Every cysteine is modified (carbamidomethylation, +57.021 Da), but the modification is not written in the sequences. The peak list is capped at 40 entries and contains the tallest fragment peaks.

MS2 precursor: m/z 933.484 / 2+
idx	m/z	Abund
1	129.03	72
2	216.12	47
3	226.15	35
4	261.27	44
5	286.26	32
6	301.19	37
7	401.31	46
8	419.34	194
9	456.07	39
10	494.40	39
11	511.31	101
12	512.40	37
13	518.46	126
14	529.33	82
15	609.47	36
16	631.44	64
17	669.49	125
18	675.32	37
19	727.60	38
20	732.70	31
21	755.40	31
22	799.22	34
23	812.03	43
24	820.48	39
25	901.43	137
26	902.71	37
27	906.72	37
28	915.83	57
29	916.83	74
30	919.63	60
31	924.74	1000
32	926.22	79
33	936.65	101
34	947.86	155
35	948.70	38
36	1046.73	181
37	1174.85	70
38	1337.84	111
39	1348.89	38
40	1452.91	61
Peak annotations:
924.74 → prec-H2O²⁺
419.34 → y5
1046.73 → y11
901.43 → b8-H2O
518.46 → y6
669.49 → y13²⁺
1337.84 → y13
511.31 → b5-H2O
529.33 → b5
1174.85 → y12
631.44 → y7
1452.91 → y14
919.63 → b8
216.12 → a2
401.31 → y5-H2O
261.27 → y3
812.03 → y16²⁺
820.48 → b7
1348.89 → b12
301.19 → b3
675.32 → b6-NH3
226.15 → b2-H2O
732.70 → y8
Ranking: {"ENGLDYKVSQTIVGTGGK": 0.99}
Cleavages seen: 12 of 17
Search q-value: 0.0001
Source protein: Aminotransferase (aatA, A0A1P8QV85)
Species: Methylorubrum extorquens
Observed mass: 1864.953 Da
Order not fixed by the main ion series: E1-N2, S9-Q10, G14-T15, G16-K18

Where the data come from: The material is from Methylorubrum extorquens PA1. Experimental condition: strain: PA1; material: bacterial cells. Protease: trypsin. For these measurements the instrument was Orbitrap Fusion and fragmentation was done by HCD. Expect fragment mass errors of up to 0.5 m/z.